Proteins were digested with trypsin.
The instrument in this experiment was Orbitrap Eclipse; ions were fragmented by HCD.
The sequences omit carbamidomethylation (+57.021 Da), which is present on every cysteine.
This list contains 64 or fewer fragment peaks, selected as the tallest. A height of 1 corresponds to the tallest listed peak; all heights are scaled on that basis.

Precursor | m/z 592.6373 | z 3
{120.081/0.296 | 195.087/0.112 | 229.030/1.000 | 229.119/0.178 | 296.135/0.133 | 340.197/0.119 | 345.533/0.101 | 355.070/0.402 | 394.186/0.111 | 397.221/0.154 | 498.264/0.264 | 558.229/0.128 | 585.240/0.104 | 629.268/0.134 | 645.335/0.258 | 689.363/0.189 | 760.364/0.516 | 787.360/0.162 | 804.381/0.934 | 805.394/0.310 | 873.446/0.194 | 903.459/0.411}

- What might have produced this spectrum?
  1. KFDLGQDVIDFTGHAL: very strong

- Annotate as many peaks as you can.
  y3+ = 340.197 | y4+ = 397.221 | y5+ = 498.264 | y6+ = 645.335 | y7+ = 760.364 | y8+ = 873.446 | b6+ = 689.363 | b7+ = 804.381 | b8+ = 903.459 | b7-NH3+ = 787.360 | b7-NH3++ = 394.186 | GH internal = 195.087 | DL internal = 229.119 | TGH internal = 296.135 | imm F = 120.081

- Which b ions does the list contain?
  b6, b7 and b8.

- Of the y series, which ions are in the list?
  y3, y4, y5, y6, y7 and y8.

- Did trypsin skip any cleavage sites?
  The missed-cleavage count is 1, with no cut after K1.